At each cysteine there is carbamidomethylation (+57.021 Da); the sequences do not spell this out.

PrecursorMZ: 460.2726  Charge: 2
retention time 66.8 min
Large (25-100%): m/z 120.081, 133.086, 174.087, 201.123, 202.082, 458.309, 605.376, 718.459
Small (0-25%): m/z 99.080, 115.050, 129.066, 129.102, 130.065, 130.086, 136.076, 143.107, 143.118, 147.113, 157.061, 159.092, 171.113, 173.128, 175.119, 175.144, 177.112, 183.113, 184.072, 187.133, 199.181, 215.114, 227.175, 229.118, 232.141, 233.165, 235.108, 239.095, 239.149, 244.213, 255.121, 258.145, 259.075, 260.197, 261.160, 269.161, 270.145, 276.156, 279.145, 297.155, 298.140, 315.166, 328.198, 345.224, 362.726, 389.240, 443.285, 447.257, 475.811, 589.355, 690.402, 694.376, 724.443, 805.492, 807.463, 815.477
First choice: NSLFILGR
Conf.: 99%
Theoretical neutral mass: 918.5287 Da | Mass error: +2.1 ppm | Bonds covered: 7 of 7 | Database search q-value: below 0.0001 | Residues the ladder does not order: none
Assigned peaks: 605.38 -> y5, 201.12 -> internal SL, 458.31 -> y4, 718.46 -> y6, 174.09 -> a2, 120.08 -> immonium F, 202.08 -> b2, 345.22 -> y3, 315.17 -> b3, 199.18 -> internal IL-CO, 173.13 -> internal SL-CO, 297.16 -> b3-H2O, 175.12 -> y1, 232.14 -> y2, 233.17 -> internal LF-CO, 261.16 -> internal LF, 805.49 -> y7, 184.07 -> b2-H2O, 328.20 -> y3-NH3, 298.14 -> b3-NH3, 143.12 -> internal LG-CO, 171.11 -> internal LG, 215.11 -> y2-NH3, 227.18 -> internal IL, 183.11 -> internal SL-H2O

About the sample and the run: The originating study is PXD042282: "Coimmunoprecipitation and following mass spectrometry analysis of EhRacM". The sample analysed here came from Entamoeba histolytica HM-1:IMSS. Sample details: strain: HM-1:IMSS; material: trophozoites; genotype: HA-EhRacM overexpression; treatment: DSP crosslinking; medium: BIS medium; extract: anti-HA co-immunoprecipitation eluate. The protein sample was treated with trypsin for digestion. Instrument: Orbitrap Fusion Lumos.